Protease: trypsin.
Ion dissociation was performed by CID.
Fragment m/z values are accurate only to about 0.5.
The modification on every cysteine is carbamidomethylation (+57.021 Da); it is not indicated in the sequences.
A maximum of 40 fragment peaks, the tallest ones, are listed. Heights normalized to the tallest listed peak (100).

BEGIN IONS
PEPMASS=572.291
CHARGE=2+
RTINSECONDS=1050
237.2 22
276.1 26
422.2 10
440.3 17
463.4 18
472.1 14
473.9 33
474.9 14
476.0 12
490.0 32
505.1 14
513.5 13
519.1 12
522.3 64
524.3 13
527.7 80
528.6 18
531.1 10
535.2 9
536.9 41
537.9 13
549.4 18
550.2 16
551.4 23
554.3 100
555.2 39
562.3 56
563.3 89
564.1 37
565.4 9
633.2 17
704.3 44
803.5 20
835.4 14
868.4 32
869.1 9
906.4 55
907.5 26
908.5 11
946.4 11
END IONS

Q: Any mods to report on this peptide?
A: No modifications to list.

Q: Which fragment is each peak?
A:
y2: 276.1
y5: 505.1
y6: 562.3
y7: 633.2
y8: 704.3
y9: 803.5
y12^2+: 536.9
b5: 440.3
b11: 868.4
b5-H2O: 422.2
prec-H2O^2+: 563.3

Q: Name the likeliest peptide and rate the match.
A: APATVAAGGGDTR 0.99

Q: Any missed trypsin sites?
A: Missed sites: 0.

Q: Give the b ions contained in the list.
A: b5 and b11.

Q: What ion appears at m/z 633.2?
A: Identity of m/z 633.2: y7 - the last 7 residues (AGGGDTR), charge 1+.